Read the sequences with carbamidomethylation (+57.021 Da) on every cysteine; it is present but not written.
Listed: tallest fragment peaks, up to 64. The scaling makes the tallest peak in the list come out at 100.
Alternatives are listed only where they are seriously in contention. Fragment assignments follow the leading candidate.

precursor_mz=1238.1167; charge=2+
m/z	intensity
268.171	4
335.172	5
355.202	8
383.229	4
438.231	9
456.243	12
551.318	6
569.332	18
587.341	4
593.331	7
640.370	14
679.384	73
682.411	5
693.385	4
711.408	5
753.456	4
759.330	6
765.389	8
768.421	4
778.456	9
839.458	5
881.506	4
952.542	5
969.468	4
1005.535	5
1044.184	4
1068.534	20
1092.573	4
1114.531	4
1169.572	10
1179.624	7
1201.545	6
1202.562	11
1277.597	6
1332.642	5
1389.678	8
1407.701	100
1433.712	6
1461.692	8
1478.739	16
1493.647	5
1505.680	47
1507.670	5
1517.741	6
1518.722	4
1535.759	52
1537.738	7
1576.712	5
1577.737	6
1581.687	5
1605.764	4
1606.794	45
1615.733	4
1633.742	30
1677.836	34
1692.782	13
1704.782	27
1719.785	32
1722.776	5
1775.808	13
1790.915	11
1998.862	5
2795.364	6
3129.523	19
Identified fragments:
- y2+, 268.17
- y3+, 355.20
- b5-H2O+, 456.24
- b6-H2O+, 569.33
- b6+, 587.34
- y6+, 679.38
- b7-H2O+, 682.41
- b8-H2O+, 753.46
- y7+, 778.46
- b10-H2O+, 881.51
- b11-H2O+, 952.54
- y10-H3PO4+, 1005.54
- y11-H3PO4+, 1092.57
- y12-H3PO4+, 1179.62
- y12+, 1277.60
- y14-H3PO4+, 1407.70
- y15-H3PO4+, 1478.74
- y14+, 1505.68
- y16-H3PO4+, 1535.76
- y15+, 1576.71
- y17-H3PO4+, 1606.79
- y16-H2O+, 1615.73
- y16+, 1633.74
- y18-H3PO4+, 1677.84
- y17+, 1704.78
- y18+, 1775.81
- y19-H3PO4+, 1790.92
Proposed peptide: LSVSSLLAAGAPMSSSAS(ph)VPNLSSR(+6) (65%); alternatively LSVSSLLAAGAPMSSS(ph)ASVPNLSSR(+6) (30%)
The fragments leave the site open.

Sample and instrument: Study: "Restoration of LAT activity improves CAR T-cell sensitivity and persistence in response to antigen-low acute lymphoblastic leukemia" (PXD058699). Sample source (organism): Homo sapiens. The peptides result from digestion with trypsin. Source instrument: Q Exactive HF-X. Multiply charged fragments may be listed at their singly charged m/z, since the data were charge-deconvoluted.